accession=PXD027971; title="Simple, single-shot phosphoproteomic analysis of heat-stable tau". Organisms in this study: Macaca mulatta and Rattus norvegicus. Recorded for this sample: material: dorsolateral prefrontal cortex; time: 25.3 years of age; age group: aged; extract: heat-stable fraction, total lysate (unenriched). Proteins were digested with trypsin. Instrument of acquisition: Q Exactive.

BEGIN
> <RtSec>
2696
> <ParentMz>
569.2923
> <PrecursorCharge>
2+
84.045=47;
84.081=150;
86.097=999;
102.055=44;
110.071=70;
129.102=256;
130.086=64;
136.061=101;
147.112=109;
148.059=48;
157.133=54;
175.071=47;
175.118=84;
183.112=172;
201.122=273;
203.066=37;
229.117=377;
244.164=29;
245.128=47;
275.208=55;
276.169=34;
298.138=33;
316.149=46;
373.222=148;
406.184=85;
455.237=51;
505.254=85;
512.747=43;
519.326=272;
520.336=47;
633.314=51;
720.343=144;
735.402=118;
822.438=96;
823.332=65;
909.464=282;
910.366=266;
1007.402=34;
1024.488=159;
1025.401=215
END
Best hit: LDSSSEPFKK, 99%
Molecular formula: C50H80N12O18; Calculated mass: 1136.5714 Da; Intensity explained: 71%; Order taken from the database: S5-E6, P7-F8
Annotation:
84.045  imm. E-18
84.081  imm. K-17
86.097  imm. L/I
102.055  imm. E
129.102  y1-18
130.086  y1-17
147.112  y1
175.071  internal-SS
201.122  a2
203.066  internal-DS
229.117  b2
245.128  internal-PF
275.208  y2
276.169  internal-FK
298.138  b3-18
316.149  b3
373.222  internal-PFK
455.237  y8^2
512.747  y9^2
519.326  y4
735.402  y6
822.438  y7
909.464  y8
1024.488  y9